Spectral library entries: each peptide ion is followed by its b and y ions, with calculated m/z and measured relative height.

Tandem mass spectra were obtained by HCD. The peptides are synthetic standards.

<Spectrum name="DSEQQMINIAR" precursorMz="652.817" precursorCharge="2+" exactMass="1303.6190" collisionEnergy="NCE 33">
<peak_mz>175.119 203.066 246.156 332.109 359.240 460.167 473.283 586.367 588.226 717.408 719.266 845.466 973.525 1059.478 1102.567</peak_mz>
<h>35 15 41 14 16 12 74 76 11 100 8 75 31 2 4</h>
<ion>"y1" "b2" "y2" "b3" "y3" "b4" "y4" "y5" "b5" "y6" "b6" "y7" "y8" "b9" "y9"</ion>
</Spectrum>

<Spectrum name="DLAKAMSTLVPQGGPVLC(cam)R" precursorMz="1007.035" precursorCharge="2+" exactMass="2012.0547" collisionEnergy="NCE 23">
<peak_mz>175.119 300.155 335.150 428.250 448.234 499.287 630.328 644.355 701.376 717.360 758.398 818.408 857.461 886.456 892.979 931.492 949.521 983.509 1030.560 1082.578 1195.662 1296.709 1383.741</peak_mz>
<h>2 2 2 4 3 7 9 2 2 4 3 4 6 1 6 12 8 100 58 20 7 3 3</h>
<ion>"y1" "b3" "y2" "b4" "y3" "b5" "b6" "y5" "y6" "b7" "y7" "b8" "y16 2+" "y8" "y17 2+" "b9" "y18 2+" "y9" "b10" "y10" "y11" "y12" "y13"</ion>
</Spectrum>

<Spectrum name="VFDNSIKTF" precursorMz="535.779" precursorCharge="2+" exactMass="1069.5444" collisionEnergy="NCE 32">
<peak_mz>166.086 247.144 267.134 362.171 395.229 486.245 508.313 595.345 709.388 824.415 905.473 971.483</peak_mz>
<h>65 44 34 13 70 5 19 13 32 100 5 50</h>
<ion>"y1" "b2" "y2" "b3" "y3" "y8 2+" "y4" "y5" "y6" "y7" "b8" "y8"</ion>
</Spectrum>

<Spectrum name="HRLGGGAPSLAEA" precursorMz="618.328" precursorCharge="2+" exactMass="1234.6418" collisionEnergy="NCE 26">
<peak_mz>219.098 290.135 294.167 325.180 373.706 403.219 417.222 473.764 509.283 573.804 578.316 587.304 649.353 746.406 833.438 942.489 946.522 1017.559 1098.590</peak_mz>
<h>8 7 5 2 2 3 22 53 97 100 1 14 28 1 10 2 17 22 1</h>
<ion>"y2" "y3" "b2" "b7 2+" "b8 2+" "y4" "b9 2+" "b10 2+" "b11 2+" "b12 2+" "b6" "y6" "b7" "b8" "b9" "y11" "b10" "b11" "y12"</ion>
</Spectrum>

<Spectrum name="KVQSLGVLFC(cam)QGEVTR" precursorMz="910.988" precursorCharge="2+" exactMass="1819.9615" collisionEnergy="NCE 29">
<peak_mz>175.119 228.171 276.167 356.229 375.235 443.261 556.345 561.299 613.367 689.358 712.435 797.406 825.519 849.388 972.588 996.457 1109.541 1208.609 1260.677 1265.631 1378.715 1465.747 1593.805 1692.874</peak_mz>
<h>9 6 8 13 10 3 21 9 8 6 23 8 9 30 7 52 76 19 3 100 26 43 25 11</h>
<ion>"y1" "b2" "y2" "b3" "y3" "b4" "b5" "y5" "b6" "y6" "b7" "y14 2+" "b8" "y7" "b9" "y8" "y9" "y10" "b11" "y11" "y12" "y13" "y14" "y15"</ion>
</Spectrum>

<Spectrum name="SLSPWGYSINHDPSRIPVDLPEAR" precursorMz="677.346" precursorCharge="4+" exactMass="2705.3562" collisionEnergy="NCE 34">
<peak_mz>175.119 201.123 236.629 246.156 288.155 375.199 448.745 472.251 534.618 572.632 585.336 610.327 639.338 675.380 693.692 700.362 712.699 732.894 774.726 799.431 801.423 807.077 836.087 858.445 896.484 914.987 958.503 1009.568 1040.035 1061.521 1068.545 1161.585 1349.754</peak_mz>
<h>12 46 3 39 11 2 2 11 4 2 50 2 6 100 4 6 21 12 13 1 11 9 3 13 10 5 13 2 5 1 19 7 3</h>
<ion>"y1" "b2" "y4 2+" "y2" "b3" "y3" "y8 2+" "y4" "y14 3+" "y15 3+" "y5" "y16 3+" "y17 3+" "y12 2+" "y18 3+" "y6" "y19 3+" "y13 2+" "y20 3+" "y7" "y14 2+" "y21 3+" "y22 3+" "y15 2+" "y8" "y16 2+" "y17 2+" "y9" "y18 2+" "b19 2+" "y19 2+" "y20 2+" "y12"</ion>
</Spectrum>

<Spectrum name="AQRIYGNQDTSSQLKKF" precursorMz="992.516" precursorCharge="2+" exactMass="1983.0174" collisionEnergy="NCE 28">
<peak_mz>294.181 422.276 781.882 909.977 938.531 1046.501 1449.672 1562.756</peak_mz>
<h>14 14 7 100 7 21 14 14</h>
<ion>"y2" "y3" "b14 2+" "b16 2+" "y8" "b9" "b13" "b14"</ion>
</Spectrum>

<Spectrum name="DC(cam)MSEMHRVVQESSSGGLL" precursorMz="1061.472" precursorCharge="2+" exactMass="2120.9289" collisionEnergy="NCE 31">
<peak_mz>245.186 276.065 407.105 573.728 620.325 687.292 751.813 795.329 838.845 882.361 891.279 910.872 939.382 995.924 1003.958 1047.380 1146.449 1231.664 1245.517 1368.723 1373.576</peak_mz>
<h>9 25 9 8 6 21 27 19 18 14 7 15 100 36 9 14 14 11 22 8 10</h>
<ion>"y2" "b2" "b3" "b9 2+" "y7" "b11 2+" "b12 2+" "b13 2+" "b14 2+" "b15 2+" "b7" "b16 2+" "b17 2+" "b18 2+" "y18 2+" "b8" "b9" "y12" "b10" "y13" "b11"</ion>
</Spectrum>

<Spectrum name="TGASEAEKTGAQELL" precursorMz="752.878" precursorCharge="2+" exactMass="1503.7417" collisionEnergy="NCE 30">
<peak_mz>132.102 159.076 230.114 245.186 317.146 374.229 446.188 517.225 566.267 630.789 646.268 687.331 731.393 774.363 859.488 875.411 988.531 1003.469 1059.568 1131.528 1188.611 1260.570 1275.643</peak_mz>
<h>44 100 81 73 34 8 28 25 34 65 21 20 7 18 22 18 18 28 30 24 9 50 15</h>
<ion>"y1" "b2" "b3" "y2" "b4" "y3" "b5" "b6" "b12 2+" "b13 2+" "b7" "b14 2+" "y7" "b8" "y8" "b9" "y9" "b11" "y10" "b12" "y11" "b13" "y12"</ion>
</Spectrum>